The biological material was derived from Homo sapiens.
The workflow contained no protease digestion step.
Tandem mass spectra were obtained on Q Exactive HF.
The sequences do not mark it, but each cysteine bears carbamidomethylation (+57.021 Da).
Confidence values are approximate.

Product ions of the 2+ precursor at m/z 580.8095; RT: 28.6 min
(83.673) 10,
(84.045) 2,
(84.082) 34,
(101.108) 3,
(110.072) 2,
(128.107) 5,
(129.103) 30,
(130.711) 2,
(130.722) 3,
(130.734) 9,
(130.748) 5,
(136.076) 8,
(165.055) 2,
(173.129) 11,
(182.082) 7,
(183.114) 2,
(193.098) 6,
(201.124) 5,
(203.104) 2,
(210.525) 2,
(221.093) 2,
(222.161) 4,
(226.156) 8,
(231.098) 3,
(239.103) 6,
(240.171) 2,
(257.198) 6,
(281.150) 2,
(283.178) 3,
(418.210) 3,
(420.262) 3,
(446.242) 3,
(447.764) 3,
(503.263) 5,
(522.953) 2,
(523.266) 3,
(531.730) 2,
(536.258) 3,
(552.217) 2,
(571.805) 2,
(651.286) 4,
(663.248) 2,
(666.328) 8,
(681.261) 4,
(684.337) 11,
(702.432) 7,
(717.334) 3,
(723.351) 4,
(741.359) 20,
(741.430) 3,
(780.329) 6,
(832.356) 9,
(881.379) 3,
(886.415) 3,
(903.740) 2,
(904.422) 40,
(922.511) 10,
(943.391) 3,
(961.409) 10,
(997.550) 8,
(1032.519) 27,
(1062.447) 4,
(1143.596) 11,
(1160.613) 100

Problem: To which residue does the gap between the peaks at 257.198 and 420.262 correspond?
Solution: The interval measures 163.064 and matches tyrosine (Y), residue mass 163.063.

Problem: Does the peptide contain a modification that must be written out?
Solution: No reportable modification.

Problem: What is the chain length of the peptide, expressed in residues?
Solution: 10 residues in total.

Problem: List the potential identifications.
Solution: KKYGPKGYGY
Posterior probability: 0.99

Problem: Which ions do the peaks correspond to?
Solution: 1160.613 [precursor], 904.422 [y8], 84.082 [Imm-K-NH3], 1032.519 [y9], 741.359 [y7], 684.337 [y6], 922.511 [b8], 136.076 [Imm-Y], 182.082 [y1], 702.432 [b6], 257.198 [b2], 239.103 [y2], 503.263 [int(PKGYG)], 446.242 [int(KYGP)], 283.178 [int(GPK)], 101.108 [a1], 420.262 [b3], 221.093 [y2-H2O], 571.805 [precursor-H2O^2], 240.171 [b2-NH3]
Apparently also in the isolation window: VTEDGNQHVY, 2+, precursor 581.26. Ions: 201.124 [b2], 281.150 [y2], 418.210 [y3], 717.334 [y6], 832.356 [y7], 881.379 [b8], 961.409 [y8], 1062.447 [y9]